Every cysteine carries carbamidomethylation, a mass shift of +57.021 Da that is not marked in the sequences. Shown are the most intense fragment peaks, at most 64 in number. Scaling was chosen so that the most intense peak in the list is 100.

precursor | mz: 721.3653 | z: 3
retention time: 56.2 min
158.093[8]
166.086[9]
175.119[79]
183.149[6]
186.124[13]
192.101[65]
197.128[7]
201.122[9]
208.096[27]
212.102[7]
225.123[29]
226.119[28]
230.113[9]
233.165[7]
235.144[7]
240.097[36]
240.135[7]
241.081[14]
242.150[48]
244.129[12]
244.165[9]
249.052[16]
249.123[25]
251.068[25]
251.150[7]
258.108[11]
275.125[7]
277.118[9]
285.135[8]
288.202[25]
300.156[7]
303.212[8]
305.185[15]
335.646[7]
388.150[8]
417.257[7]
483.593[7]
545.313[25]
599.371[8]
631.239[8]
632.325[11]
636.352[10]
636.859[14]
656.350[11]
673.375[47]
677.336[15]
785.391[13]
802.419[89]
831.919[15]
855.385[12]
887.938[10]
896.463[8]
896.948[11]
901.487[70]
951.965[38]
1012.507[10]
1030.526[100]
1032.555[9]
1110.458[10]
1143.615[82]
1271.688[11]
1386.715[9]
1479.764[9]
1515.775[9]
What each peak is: y1-NH3 = 158.09, y1 = 175.12, b2-NH3 = 225.12, internal QE-CO = 230.11, internal QE-H2O = 240.10, b2 = 242.15, internal DK = 244.13, internal EF-CO = 249.12, internal QE = 258.11, internal EF = 277.12, y2 = 303.21, y3 = 417.26, y4 = 545.31, y10 2+ = 636.35, y10 2+ M+1 = 636.86, y5-NH3 = 656.35, y5 = 673.38, y6-NH3 = 785.39, y6 = 802.42, y13 2+ = 831.92, y14-NH3 2+ = 887.94, y14 2+ = 896.46, y7 = 901.49, y15-NH3 2+ = 951.97, y8-H2O = 1012.51, y8 = 1030.53, y9 = 1143.62, y10 = 1271.69, y11 = 1386.72, y12 = 1515.78
ID: LQQEFEDKLEVEQQNKR with an M+1 precursor
Conf.: 85%
Other possibilities: LQQ[+0.9840]EFEDKLEVEQQNKR 5%
Elemental formula: C92H149N27O33
Matched intensity: 66%
Organism: Homo sapiens
Measured neutral mass: 2161.074 Da (M+1 peak)
Order not shown by the fragments: L1-Q2

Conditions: Derived from Homo sapiens. Recorded for this sample: material: colon mucosa biopsy; clinical group: rheumatoid arthritis, gastrointestinal healthy; method: label-free LC-MS/MS, Q Exactive Plus, positive DDA. The sample was digested using trypsin. Note that fragmentation was by HCD.